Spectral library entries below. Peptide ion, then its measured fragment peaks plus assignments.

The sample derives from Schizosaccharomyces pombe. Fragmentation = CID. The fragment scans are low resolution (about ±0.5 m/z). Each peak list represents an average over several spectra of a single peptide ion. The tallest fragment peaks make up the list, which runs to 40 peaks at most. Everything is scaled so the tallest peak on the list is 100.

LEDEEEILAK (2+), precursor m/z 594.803
215.10 9 a(2)
218.20 3 y(2)
243.20 12 b(2)
262.20 2
331.30 6 y(3)
358.30 5 b(3)
444.30 6 y(4)
492.60 2
501.60 19
512.50 2
528.40 2
529.40 2
541.70 4
553.50 2
555.20 2
559.30 25
565.90 3
567.90 4
702.40 14 y(6)
703.60 4 y(6) M+1
745.30 2 b(6)
768.40 3
813.40 2 y(7)-H2O
831.50 14 y(7)
832.50 2 y(7) M+1
854.00 11
855.50 6
858.40 7 b(7)
859.50 2 b(7) M+1
928.50 3 y(8)-H2O
929.30 2
943.60 3
946.40 100 y(8)
947.50 32 y(8) M+1
971.30 7
972.40 3
1042.30 5
1043.30 2
1075.50 7 y(9)
1076.50 3 y(9) M+1
Conf.: 0.99

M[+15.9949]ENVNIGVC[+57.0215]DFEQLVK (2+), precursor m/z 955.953
391.10 4 b(3)
490.20 9 b(4)
587.20 5 b(5)-NH3
604.20 5 b(5)
619.40 4
653.40 3
683.30 4
700.30 14 b(6)-NH3
701.30 3 b(6)-NH3 M+1
717.30 31 b(6)
718.40 6 b(6) M+1
763.40 6 y(6)
833.50 9
839.40 5
856.40 9 b(8)-NH3
857.30 3 b(8)-NH3 M+1
873.40 7 b(8)
874.30 3 b(8) M+1
878.30 8 y(7)
883.10 4
883.50 4
915.20 7
918.60 5
924.10 7
1038.40 35 y(8)
1039.50 13 y(8) M+1
1137.70 7 y(9)
1148.60 4 b(10)
1194.50 100 y(10)
1195.40 43 y(10) M+1
1196.70 7
1307.40 20 y(11)
1308.60 8 y(11) M+1
1421.50 28 y(12)
1422.60 13 y(12) M+1
1520.90 6 y(13)
1521.70 4
1747.70 4 b(15)-NH3
1764.40 7
1765.60 7
Conf.: 0.99

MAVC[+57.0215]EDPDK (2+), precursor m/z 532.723
175.10 14 a(2)
203.10 32 b(2)
302.10 29 b(3)
359.20 57 y(3)
360.30 7 y(3) M+1
387.20 14
415.10 8
417.30 6
431.80 63 y(7)++
433.90 6
443.20 6
462.30 6 b(4)
474.20 24 y(4)
475.30 6 y(4) M+1
489.40 8
497.60 6
500.00 6
504.20 10
506.40 6
585.30 9 y(5)-H2O
591.00 11 b(5)
603.30 24 y(5)
604.20 10 y(5) M+1
611.00 7
632.70 6
650.30 26
678.50 45
689.10 6
706.10 49 b(6)
707.10 17 b(6) M+1
741.20 7
746.20 11 y(6)-NH3
749.30 13
763.20 100 y(6)
764.30 34 y(6) M+1
862.30 94 y(7)
863.20 55 y(7) M+1
918.10 9 b(8)
933.20 22 y(8)
934.20 14 y(8) M+1
Conf.: 0.99

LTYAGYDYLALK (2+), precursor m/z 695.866
331.20 7 y(3)
336.20 6
360.10 10 b(3)-H2O
421.30 7 a(4)
449.30 11 b(4)
488.30 6 b(5)-H2O
588.80 46 y(10)++
607.30 11 y(5)
639.50 9 y(11)++
644.30 10
649.50 7
651.70 10
654.70 10
659.60 6
660.40 75
662.50 8
664.30 15
665.70 8
667.60 10
669.10 64 b(6)
669.70 7
674.60 18
675.70 7
677.40 18
678.50 9
681.50 11
683.10 11
684.10 9
686.60 48 prec-H2O++
722.40 17 y(6)
771.90 6
856.10 7
885.40 29 y(7)
928.70 6
942.40 100 y(8)
943.60 12 y(8) M+1
1013.50 37 y(9)
1176.50 50 y(10)
1177.60 9 y(10) M+1
1244.40 7
Conf.: 0.99

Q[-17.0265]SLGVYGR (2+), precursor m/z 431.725
153.10 3
171.10 3 a(2)
181.10 22 b(2)-H2O
199.10 20 b(2)
232.20 4 y(2)
248.10 5
260.30 3
284.20 9 a(3)
294.10 4 b(3)-H2O
312.20 12 b(3)
332.70 4
341.10 6
342.10 6
343.00 31
344.10 6
360.90 9
379.30 8
399.40 5
401.00 3
403.30 3
409.00 8
409.70 5
413.10 12
414.10 7
415.20 4
416.60 7
419.30 5
422.60 38 prec-H2O++
423.30 5
484.30 4
516.20 4
517.00 5
539.30 3
551.30 100 y(5)
552.30 7 y(5) M+1
554.50 7
590.00 4
646.40 6
664.40 50 y(6)
665.40 5 y(6) M+1
Conf.: 0.95